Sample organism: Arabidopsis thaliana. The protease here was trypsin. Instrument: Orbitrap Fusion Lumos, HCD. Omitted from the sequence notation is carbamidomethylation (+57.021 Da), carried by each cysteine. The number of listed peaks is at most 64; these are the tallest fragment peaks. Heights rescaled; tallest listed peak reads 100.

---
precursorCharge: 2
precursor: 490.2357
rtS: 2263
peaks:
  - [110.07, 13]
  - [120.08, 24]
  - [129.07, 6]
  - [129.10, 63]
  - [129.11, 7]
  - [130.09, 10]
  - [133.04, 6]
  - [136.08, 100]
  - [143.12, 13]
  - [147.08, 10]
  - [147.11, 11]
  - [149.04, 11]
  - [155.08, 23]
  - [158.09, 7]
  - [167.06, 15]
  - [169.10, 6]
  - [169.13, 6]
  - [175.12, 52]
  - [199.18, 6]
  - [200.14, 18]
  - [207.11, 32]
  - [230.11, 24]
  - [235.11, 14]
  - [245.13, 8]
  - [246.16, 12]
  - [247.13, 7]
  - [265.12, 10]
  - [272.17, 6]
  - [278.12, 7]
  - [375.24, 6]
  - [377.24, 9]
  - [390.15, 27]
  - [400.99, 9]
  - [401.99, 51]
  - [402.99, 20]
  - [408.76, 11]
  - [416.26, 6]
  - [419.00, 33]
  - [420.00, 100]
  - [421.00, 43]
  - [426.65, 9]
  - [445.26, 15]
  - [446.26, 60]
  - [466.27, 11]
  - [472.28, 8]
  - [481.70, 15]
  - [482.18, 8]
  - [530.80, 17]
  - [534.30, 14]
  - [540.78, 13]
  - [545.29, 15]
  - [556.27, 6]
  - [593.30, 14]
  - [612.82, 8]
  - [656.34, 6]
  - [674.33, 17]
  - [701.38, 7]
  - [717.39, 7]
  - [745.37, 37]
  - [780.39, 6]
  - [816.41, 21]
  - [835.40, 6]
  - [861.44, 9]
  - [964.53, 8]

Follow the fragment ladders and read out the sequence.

The precursor, m/z 490.2357 with charge state 2+, has neutral mass 978.457 Da.

In the y series, reading runs from the C-terminus and begins at water plus a proton (19.018):
y1 175.12: +156.10 = R
y2 272.17: +97.05 = P
y4 545.29: +273.12 = maybe C(+57.02) + L/I, or S + W; order not shown
y5 674.33: +129.04 = E
y6 745.37: +71.04 = A
y7 816.41: +71.04 = A
From the final y ion to the whole peptide (MH+): 163.05 = Y

From these steps alone: YAAE{273.12}PR.

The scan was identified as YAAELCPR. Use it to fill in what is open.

The gap of 273.12 is LC[Carbamidomethyl], calculated 273.115.
Peptide mass: 978.459 Da (calculated).

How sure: almost certain
Ions assigned: 136.08: Y immonium, 175.12: y1, 745.37: y6, 207.11: a2, 816.41: y7, 674.33: y5, 545.29: y4, 235.11: b2, 158.09: y1-NH3, 656.34: y5-H2O, 272.17: y2, 133.04: C(cam) immonium